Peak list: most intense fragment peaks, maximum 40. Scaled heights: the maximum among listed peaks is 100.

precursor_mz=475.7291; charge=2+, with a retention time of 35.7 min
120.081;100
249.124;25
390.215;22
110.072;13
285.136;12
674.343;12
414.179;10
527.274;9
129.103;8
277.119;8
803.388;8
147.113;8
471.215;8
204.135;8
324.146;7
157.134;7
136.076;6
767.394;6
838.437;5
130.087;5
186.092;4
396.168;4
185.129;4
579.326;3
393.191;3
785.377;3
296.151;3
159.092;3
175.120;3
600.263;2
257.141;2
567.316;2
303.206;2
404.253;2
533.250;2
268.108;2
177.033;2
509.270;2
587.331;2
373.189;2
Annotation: 147.113 -> y1 | 204.135 -> y2 | 390.215 -> y3 | 527.274 -> y4 | 674.343 -> y5 | 803.388 -> y6 | 277.119 -> b2 | 129.103 -> y1-H2O | 130.087 -> y1-NH3 | 373.189 -> y3-NH3 | 785.377 -> y6-H2O | 393.191 -> y6-H2O++ | 249.124 -> a2 | 257.141 -> int. FH-CO | 285.136 -> int. FH | 296.151 -> int. HW-CO | 324.146 -> int. HW | 396.168 -> int. EFH-H2O | 414.179 -> int. EFH | 471.215 -> int. FHW | 600.263 -> int. EFHW | 110.072 -> immonium H | 120.081 -> immonium F | 159.092 -> immonium W
Proposed sequence: FEFHWGK
Match probability: 0.99
PTMs: none
Formula: C48H59N11O10
Theoretical neutral mass: 949.4446 Da
Explained intensity: 84%
Cleavages seen: 6 of 6
Order not shown by the fragments: none

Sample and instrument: Proteolytic enzyme: trypsin. Peptides were fragmented with HCD.